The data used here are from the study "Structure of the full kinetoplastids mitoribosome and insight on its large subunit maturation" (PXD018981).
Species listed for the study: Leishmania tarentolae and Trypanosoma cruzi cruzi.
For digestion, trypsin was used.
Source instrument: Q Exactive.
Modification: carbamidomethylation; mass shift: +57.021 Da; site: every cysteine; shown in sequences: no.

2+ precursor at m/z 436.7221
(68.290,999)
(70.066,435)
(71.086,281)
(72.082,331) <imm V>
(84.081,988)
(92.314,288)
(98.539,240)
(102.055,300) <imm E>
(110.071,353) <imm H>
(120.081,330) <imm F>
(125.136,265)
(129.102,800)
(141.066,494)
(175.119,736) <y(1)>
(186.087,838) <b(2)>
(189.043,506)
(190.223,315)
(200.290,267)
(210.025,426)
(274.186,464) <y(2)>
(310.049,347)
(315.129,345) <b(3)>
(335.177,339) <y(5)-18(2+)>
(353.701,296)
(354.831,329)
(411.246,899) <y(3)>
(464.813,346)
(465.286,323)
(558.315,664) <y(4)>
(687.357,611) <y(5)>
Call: ANEFHVR, firm, 99%
Elemental formula: C38H57N13O11 | Calculated monoisotopic mass: 871.4300 Da | Precursor error: -0.5 ppm | Share of listed intensity explained: 44% | Bonds covered: 5 of 6 | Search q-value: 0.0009 | Order taken from the database: A1-N2